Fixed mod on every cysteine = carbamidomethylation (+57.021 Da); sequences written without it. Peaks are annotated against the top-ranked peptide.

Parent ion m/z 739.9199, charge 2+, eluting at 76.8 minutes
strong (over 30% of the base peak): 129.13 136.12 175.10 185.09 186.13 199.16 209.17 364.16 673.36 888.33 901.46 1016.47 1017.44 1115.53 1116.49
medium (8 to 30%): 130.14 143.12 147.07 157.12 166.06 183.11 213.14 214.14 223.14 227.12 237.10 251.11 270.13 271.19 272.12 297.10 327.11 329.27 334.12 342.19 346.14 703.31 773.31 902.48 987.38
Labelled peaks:
1016.47  y9
209.17  b2-H2O
1115.53  y10
364.16  b3
129.13  y1-H2O
901.46  y8
199.16  a2
673.36  y6
1116.49  y10 iso1
1017.44  y9 iso1
147.07  y1
227.12  b2
346.14  b3-H2O
902.48  y8 iso1
Candidate peptides:
- IIHVDIDRAELGK: 0.99
Elemental formula: C65H111N19O20 | Calculated mass: 1477.8253 Da | Intensity explained: 49% | Bonds covered: 6 of 12 | Protein: Acetolactate synthase isozyme 1 large subunit (ilvB, P08142) | Protein positions: 303-315 | Order not shown by the fragments: I6-D7, R8-G12

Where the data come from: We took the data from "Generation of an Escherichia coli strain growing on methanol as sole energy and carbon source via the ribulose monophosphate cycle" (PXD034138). This sample is of Escherichia coli origin. Sample conditions: material: cells. Protease: trypsin. Note that the instrument was Orbitrap Fusion Lumos. Fragment masses are of low resolution, good to about 0.5 m/z.